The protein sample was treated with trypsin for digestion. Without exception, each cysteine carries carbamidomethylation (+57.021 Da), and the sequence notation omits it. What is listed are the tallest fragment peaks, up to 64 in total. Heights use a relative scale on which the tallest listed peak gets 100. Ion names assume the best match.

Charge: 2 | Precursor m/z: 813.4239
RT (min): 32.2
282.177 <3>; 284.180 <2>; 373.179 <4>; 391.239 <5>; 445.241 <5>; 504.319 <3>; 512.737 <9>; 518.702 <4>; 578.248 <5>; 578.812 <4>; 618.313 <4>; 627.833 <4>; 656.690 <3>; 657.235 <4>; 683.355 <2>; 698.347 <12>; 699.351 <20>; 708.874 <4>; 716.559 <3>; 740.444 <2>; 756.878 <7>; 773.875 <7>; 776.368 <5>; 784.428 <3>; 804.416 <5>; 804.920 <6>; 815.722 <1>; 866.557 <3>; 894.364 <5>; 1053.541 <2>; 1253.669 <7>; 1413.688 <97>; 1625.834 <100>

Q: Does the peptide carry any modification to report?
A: No modifications to list.

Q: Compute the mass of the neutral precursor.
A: 1624.833 Da, which is the difference m/z − 1.00728 multiplied by 2.

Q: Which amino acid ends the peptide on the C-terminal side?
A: Lysine, K.

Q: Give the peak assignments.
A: 391.239 = y3 | 504.319 = y4 | 740.444 = y6 | 578.812 = y10++ | 1253.669 = y11 | 1413.688 = y12 | 756.878 = y13++ | 618.313 = b11++ | 698.347 = y12-H2O++ | 804.416 = parent-H2O++ | 804.920 = parent-NH3++

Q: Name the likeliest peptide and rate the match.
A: LVCPTSNNHVLMLK, very high

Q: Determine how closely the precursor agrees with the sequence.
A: The calculated value is m/z 813.4287, and the resulting error is -5.9 ppm.